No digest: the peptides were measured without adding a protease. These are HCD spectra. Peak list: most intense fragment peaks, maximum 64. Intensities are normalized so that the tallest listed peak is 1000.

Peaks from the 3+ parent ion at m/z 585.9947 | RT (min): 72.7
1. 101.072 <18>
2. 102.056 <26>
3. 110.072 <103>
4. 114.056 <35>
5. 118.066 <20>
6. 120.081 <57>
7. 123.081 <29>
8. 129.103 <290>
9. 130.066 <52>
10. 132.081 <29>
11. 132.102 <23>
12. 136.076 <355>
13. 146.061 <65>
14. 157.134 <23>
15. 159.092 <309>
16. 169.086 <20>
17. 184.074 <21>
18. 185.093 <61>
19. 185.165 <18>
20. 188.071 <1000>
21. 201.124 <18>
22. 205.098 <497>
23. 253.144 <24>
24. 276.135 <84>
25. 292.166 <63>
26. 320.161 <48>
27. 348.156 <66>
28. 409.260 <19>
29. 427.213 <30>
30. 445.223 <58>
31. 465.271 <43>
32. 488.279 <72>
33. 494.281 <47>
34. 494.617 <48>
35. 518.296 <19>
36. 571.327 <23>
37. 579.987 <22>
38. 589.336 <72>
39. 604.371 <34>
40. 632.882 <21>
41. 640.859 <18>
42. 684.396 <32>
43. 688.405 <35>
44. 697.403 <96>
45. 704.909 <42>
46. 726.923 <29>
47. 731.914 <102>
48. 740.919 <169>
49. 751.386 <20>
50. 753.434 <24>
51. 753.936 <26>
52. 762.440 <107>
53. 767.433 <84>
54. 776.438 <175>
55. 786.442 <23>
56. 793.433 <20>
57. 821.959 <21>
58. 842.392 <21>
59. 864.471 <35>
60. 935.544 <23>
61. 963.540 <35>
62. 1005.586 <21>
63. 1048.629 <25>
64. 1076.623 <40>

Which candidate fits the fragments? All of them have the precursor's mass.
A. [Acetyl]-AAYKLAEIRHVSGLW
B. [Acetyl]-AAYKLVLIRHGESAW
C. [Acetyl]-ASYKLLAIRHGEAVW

The answer is B. Matched b and y ions by option: 10 for A, 17 for B and 4 for C.

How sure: 0.99
Peak annotations:
y1 +W	205.098
y2 +A	276.135
y7	842.392
y11²⁺	640.859
y12²⁺ +K	704.909
y13²⁺ +Y	786.442
y14²⁺ +A	821.959
b1 +[Acetyl]-A	114.056
b2 +A	185.093
b3 +Y	348.156
b5 +KL	589.336
b6 +V	688.405
b10²⁺	604.371
b11²⁺ +G	632.882
b12²⁺ +E	697.403
b13²⁺ +S	740.919
b14²⁺ +A	776.438
b5-H2O	571.327
b13-H2O²⁺	731.914
b14-H2O²⁺	767.433
a3	320.161
precursor-H2O³⁺	579.987
YK internal	292.166
imm(E)	102.056
imm(H)	110.072
imm(Y)	136.076
imm(W)	159.092